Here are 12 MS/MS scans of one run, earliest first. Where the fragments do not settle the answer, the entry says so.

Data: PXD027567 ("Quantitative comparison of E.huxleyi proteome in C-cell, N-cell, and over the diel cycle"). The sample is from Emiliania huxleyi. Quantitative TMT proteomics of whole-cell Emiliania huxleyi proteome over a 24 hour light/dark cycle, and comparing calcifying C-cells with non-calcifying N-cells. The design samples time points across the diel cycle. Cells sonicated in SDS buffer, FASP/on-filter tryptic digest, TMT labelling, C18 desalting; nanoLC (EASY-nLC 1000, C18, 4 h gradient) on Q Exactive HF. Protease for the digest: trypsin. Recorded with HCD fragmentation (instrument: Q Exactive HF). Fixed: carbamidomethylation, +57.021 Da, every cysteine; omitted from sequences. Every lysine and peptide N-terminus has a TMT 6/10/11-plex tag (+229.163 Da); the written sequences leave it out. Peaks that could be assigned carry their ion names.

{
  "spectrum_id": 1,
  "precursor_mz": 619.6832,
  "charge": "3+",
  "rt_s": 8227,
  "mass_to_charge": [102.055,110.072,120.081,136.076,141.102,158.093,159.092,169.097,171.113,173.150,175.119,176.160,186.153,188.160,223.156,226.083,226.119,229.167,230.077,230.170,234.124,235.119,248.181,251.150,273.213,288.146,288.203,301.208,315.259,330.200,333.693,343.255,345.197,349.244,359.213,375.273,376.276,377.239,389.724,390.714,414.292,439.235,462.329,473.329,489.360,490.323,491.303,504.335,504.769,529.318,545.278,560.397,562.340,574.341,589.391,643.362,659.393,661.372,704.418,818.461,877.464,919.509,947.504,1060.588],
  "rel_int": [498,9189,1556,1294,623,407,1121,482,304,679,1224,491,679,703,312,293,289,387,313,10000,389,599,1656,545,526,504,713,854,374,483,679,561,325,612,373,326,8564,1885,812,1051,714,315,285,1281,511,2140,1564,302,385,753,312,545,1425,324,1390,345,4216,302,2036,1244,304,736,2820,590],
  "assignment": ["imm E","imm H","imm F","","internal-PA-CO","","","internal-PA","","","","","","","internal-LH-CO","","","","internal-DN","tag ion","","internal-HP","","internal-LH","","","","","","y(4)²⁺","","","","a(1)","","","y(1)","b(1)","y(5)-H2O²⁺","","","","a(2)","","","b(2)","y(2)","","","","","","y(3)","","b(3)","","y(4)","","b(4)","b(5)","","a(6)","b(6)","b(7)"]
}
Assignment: FLVDNELHPADK picked at isotope +1 (almost certain)
PTMs: only the fixed ones
Intensity explained: 71%
Cleavages seen: 11 of 11
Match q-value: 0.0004

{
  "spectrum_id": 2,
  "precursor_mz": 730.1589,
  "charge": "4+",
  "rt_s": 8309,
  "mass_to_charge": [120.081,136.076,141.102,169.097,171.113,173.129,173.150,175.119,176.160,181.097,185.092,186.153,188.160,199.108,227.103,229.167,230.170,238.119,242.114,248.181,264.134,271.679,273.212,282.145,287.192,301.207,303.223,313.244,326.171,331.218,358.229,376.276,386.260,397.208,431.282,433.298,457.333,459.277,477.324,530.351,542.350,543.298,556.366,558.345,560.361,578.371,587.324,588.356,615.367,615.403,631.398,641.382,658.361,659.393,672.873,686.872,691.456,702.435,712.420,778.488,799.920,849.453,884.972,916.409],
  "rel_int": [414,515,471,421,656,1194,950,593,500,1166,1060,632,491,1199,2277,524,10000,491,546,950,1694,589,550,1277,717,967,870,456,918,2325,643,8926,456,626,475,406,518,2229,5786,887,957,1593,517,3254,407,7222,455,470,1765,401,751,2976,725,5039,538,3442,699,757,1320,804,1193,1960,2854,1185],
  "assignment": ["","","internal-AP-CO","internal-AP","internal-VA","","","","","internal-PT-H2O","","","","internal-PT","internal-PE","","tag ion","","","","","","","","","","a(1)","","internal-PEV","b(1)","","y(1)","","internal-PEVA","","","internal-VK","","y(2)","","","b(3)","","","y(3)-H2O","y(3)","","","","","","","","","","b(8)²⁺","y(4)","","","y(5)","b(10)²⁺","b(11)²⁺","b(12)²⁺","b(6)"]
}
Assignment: TPDEEDVKPEVAPTTASLTTK picked at isotope +1 (almost certain)
PTMs: only the fixed ones
Intensity explained: 59%
Cleavages seen: 12 of 20
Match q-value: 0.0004

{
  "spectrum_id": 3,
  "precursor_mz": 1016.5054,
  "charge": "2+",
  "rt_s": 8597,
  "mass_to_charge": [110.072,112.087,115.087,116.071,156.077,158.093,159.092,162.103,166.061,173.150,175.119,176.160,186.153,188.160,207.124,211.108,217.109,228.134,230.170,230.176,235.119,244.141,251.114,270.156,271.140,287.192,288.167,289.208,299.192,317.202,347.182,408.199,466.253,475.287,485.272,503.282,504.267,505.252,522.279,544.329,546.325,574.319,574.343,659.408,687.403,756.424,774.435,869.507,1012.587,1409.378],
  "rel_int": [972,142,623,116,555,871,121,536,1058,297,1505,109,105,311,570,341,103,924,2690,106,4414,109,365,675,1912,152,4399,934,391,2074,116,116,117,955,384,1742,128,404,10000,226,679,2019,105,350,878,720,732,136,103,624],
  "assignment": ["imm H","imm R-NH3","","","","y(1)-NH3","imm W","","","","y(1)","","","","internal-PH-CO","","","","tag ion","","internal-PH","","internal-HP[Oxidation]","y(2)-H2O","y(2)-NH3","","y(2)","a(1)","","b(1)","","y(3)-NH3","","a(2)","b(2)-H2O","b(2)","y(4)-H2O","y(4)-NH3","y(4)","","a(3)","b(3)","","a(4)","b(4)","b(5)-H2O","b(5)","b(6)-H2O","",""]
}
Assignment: SWALSIEYTDDPHP[Oxidation]R (more likely than not)

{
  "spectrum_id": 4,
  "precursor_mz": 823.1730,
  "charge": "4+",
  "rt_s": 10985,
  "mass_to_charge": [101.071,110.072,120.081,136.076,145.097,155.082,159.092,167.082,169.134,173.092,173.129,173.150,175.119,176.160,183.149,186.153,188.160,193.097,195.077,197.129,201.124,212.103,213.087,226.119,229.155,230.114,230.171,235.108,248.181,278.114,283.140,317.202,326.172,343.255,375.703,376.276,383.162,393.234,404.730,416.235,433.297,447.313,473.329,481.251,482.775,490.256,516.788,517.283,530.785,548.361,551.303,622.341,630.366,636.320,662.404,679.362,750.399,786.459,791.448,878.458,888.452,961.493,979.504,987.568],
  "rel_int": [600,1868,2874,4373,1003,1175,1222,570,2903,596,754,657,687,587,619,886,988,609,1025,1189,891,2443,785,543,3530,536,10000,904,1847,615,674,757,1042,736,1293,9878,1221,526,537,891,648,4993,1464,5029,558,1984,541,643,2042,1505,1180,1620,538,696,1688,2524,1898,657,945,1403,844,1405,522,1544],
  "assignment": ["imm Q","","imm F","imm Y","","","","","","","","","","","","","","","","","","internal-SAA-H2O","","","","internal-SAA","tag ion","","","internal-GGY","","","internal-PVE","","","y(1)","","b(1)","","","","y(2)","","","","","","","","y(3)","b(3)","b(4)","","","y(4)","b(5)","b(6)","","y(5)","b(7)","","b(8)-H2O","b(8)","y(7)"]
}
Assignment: YSAAGAQTVADFATAGAAGGGYNPVENTAK picked at isotope +1 (highly likely)
PTMs: only the fixed ones
Intensity explained: 53%
Cleavages seen: 13 of 29
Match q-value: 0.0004

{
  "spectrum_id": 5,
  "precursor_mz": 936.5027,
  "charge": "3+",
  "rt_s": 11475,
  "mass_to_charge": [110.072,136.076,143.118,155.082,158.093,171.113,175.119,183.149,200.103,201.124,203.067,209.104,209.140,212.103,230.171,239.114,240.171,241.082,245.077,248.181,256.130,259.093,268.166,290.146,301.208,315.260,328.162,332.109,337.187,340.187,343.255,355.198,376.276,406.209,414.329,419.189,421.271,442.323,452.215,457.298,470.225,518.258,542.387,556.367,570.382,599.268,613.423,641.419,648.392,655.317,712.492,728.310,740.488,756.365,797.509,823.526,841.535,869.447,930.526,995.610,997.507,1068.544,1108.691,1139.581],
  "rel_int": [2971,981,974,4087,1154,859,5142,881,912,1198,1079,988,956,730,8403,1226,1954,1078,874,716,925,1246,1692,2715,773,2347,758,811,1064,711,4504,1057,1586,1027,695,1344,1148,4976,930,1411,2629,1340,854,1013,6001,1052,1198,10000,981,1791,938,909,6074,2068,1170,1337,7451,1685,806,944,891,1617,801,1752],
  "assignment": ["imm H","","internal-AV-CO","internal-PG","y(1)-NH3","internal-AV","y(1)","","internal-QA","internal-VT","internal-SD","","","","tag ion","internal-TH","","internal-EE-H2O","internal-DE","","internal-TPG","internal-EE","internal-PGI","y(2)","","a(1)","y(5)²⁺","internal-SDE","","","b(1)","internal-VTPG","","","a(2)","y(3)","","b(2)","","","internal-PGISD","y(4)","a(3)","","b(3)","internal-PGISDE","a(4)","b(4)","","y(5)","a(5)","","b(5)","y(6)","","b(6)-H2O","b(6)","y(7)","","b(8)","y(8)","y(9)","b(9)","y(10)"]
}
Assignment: LVQAVTPGISDEEVAAQITHVEDR picked at isotope +1 (almost certain)
PTMs: only the fixed ones
Intensity explained: 83%
Cleavages seen: 18 of 23
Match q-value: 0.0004

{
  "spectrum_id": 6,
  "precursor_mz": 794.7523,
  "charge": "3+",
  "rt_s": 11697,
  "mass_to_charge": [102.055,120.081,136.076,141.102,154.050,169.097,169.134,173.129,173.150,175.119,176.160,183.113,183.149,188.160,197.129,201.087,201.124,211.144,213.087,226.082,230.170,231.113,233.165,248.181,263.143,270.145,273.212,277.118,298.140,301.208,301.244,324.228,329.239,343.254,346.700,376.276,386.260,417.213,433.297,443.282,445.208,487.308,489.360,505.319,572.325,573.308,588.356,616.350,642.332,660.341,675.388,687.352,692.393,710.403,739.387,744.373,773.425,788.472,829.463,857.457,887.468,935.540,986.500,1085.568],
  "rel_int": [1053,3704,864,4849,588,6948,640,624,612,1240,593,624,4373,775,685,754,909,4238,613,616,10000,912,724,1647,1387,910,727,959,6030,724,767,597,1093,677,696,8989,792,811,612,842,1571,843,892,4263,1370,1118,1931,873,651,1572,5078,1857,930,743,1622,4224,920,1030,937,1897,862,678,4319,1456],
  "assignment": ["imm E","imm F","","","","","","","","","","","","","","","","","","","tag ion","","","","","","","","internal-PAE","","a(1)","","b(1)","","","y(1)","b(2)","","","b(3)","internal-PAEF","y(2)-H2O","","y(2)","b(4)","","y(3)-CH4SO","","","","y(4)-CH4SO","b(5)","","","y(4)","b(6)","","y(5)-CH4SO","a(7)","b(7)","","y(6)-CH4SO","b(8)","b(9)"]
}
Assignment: VGGEDGIEVPAEFISM[Oxidation]EK picked at isotope +1 (almost certain)
PTMs: oxidation on M16
Intensity explained: 57%
Cleavages seen: 12 of 17
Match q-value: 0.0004

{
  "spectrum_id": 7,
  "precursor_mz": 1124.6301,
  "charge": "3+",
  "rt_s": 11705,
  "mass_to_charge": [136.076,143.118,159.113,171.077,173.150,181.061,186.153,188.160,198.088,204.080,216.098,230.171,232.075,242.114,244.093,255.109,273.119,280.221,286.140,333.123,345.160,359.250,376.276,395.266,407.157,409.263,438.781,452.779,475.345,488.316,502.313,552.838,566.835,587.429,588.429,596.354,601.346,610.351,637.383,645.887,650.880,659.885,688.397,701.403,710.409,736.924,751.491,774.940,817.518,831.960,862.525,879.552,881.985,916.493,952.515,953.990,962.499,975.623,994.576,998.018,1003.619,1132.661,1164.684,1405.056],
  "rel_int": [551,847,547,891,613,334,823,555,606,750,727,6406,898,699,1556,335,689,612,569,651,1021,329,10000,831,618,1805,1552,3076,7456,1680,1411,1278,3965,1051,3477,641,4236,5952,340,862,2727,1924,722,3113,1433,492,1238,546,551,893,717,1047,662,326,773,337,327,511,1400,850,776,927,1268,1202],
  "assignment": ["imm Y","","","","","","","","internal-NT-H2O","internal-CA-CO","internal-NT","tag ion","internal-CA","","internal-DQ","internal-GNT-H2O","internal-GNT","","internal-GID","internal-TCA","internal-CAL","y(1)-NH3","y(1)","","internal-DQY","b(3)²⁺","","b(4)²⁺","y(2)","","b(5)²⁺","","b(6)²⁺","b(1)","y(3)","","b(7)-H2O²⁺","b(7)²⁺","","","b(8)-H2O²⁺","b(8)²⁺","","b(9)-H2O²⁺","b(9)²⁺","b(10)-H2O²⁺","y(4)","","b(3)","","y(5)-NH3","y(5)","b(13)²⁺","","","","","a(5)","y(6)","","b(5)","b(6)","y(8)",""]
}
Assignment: KTESVESVTAGNTCALVGIDQYIVK picked at isotope +2 (highly likely)
PTMs: only the fixed ones
Intensity explained: 80%
Cleavages seen: 16 of 24
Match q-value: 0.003

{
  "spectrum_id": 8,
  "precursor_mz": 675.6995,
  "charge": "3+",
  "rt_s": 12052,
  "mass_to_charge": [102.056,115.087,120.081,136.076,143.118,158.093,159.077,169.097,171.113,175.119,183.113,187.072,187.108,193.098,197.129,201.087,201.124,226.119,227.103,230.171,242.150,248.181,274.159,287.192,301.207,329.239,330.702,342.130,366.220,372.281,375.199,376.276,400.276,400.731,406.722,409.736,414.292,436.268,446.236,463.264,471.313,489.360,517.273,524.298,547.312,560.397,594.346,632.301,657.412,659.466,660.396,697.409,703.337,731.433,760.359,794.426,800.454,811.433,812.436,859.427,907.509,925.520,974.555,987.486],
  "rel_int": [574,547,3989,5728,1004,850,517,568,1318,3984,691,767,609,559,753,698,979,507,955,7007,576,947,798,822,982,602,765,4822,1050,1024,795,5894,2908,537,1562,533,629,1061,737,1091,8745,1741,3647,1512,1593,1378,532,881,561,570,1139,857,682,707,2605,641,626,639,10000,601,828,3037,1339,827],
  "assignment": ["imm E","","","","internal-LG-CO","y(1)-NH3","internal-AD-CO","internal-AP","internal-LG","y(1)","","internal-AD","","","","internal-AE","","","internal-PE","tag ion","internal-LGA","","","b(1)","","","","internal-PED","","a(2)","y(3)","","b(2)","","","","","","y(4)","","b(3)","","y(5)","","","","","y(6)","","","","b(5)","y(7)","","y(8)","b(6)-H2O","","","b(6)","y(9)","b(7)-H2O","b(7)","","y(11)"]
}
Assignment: GIAPEDILGAVGADAAAER (almost certain)
PTMs: only the fixed ones
Intensity explained: 59%
Cleavages seen: 15 of 18
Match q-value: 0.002

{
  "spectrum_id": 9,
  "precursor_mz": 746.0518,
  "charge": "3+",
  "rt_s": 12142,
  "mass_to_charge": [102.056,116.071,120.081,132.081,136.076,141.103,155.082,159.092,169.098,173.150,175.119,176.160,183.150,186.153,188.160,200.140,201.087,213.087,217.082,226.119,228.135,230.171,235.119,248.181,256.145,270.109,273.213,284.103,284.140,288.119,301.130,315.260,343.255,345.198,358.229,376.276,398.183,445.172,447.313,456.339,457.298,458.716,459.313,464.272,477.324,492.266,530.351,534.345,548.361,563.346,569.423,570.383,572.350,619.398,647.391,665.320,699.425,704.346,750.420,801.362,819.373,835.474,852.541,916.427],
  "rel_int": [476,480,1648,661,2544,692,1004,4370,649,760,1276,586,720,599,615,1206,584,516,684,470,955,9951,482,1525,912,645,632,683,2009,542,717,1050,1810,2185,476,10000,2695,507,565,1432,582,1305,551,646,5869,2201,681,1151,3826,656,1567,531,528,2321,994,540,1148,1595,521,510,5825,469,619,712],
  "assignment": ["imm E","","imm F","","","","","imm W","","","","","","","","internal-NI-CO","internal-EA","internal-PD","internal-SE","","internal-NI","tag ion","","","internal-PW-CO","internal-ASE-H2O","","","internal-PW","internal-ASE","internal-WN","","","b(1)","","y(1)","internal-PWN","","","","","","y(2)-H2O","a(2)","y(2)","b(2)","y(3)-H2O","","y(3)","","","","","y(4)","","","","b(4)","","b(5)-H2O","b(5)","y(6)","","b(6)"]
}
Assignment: DFPDDPWNIASEAATK picked at isotope +1 (almost certain)
PTMs: only the fixed ones
Intensity explained: 68%
Cleavages seen: 10 of 15
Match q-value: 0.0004

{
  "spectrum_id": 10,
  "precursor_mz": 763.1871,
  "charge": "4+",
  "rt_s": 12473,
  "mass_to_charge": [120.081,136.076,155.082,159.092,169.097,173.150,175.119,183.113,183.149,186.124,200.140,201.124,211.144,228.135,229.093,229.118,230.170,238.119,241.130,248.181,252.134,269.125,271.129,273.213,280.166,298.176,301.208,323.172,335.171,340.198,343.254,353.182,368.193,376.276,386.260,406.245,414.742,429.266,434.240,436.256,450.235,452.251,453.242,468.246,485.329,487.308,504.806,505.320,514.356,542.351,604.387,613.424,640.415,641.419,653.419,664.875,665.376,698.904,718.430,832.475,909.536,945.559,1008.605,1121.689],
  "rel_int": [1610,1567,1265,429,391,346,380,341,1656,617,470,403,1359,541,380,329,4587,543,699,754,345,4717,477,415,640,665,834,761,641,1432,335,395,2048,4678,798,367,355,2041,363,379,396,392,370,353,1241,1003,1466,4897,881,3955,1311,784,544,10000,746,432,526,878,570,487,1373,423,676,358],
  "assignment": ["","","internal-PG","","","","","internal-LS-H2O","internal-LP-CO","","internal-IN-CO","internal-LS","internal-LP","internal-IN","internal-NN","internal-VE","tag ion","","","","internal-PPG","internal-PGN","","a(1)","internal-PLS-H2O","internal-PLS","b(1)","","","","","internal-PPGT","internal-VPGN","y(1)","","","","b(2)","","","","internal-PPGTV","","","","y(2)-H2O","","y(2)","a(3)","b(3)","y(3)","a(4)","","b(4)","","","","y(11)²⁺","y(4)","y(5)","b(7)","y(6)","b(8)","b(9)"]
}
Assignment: AQLVPGNVLPLSSM[Oxidation]PPGTVINNVEK picked at isotope +1 (highly likely)
PTMs: oxidation on M14
Intensity explained: 74%
Cleavages seen: 14 of 24
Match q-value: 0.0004

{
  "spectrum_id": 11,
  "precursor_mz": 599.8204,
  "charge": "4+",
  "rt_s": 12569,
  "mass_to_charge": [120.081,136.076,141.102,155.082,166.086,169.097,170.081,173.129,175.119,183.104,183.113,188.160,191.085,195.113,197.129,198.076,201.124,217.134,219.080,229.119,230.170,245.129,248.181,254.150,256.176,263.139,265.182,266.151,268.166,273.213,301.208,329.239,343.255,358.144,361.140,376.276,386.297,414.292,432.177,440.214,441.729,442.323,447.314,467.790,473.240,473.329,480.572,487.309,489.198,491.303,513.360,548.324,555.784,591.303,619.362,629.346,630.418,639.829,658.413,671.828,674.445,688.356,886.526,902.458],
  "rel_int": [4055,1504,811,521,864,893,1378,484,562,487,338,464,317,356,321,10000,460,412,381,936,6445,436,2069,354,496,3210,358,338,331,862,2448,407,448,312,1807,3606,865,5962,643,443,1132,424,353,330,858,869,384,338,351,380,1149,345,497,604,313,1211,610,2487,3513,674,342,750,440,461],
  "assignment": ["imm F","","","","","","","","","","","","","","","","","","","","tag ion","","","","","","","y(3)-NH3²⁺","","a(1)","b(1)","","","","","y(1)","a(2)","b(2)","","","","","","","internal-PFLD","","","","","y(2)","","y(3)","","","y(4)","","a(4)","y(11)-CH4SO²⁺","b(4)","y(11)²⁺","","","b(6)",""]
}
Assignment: AIPFLDAPPALDGTM[Oxidation]AGDK and a sodium ion in place of a proton (+21.982 Da), position not fixed by the fragments (highly likely)

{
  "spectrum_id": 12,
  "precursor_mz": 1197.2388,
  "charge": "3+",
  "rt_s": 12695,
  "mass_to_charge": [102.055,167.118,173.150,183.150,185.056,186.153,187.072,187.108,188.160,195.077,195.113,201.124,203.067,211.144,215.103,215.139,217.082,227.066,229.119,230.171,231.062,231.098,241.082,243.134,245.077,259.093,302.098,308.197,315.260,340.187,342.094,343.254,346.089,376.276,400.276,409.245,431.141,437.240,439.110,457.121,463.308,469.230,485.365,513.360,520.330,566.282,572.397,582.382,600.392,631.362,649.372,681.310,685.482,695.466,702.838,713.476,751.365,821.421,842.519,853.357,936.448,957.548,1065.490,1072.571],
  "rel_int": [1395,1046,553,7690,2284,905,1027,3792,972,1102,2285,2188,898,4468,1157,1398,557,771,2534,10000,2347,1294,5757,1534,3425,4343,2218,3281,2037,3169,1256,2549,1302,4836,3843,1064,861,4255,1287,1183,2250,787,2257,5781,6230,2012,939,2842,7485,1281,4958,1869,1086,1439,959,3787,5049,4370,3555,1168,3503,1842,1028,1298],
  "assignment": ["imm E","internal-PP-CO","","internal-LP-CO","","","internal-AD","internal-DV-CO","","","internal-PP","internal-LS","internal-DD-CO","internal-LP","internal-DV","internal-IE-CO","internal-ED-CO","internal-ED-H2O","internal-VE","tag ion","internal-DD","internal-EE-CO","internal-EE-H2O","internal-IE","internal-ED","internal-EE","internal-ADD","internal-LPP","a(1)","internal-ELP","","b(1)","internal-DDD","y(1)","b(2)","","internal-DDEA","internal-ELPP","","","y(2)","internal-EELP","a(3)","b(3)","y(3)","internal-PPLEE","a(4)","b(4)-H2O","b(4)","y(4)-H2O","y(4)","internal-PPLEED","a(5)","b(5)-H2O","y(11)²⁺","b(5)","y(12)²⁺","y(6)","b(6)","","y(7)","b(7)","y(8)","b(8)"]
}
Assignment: LGLSIEDDDEADDVEELPPLEEDGDEGSK picked at isotope +1 (almost certain)
PTMs: only the fixed ones
Intensity explained: 93%
Cleavages seen: 17 of 28
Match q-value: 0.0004